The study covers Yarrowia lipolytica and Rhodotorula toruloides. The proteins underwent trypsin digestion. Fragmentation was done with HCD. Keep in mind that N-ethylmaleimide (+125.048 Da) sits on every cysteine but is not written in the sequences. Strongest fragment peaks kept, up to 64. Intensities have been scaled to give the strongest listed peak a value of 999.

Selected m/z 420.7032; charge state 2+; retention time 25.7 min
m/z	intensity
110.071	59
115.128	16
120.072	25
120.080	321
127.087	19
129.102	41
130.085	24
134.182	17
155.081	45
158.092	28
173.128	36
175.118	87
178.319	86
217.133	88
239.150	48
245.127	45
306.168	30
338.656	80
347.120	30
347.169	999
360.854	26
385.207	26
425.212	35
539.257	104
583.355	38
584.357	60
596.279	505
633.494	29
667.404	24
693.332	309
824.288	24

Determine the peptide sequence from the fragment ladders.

Neutral mass 839.392 Da (precursor m/z 420.7032, 2+).

y ladder, starting at 19.018 for water plus a proton, read from the C-terminus:
y1 175.118: +156.100 = R
y3 425.212: +250.094 = a gap, perhaps S + Y
y4 539.257: +114.045 = N
y5 596.279: +57.022 = G
y6 693.332: +97.053 = P
From the last y ion up to MH+: 147.07 = F

These singly charged ions give only part of the sequence: FPGN[250.094]R.

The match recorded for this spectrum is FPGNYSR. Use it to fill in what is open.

YS accounts for the 250.094 gap (calc. 250.095).
Total: 839.393 Da calculated, 839.392 Da from the precursor.

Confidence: firm, 99%
Peak identities: 175.12 -> y1, 425.21 -> y3, 539.26 -> y4, 596.28 -> y5, 693.33 -> y6, 347.17 -> y6++, 245.13 -> b2, 158.09 -> y1-NH3, 338.66 -> y6-NH3++, 217.13 -> a2, 127.09 -> int PG-CO, 155.08 -> int PG, 120.08 -> immonium F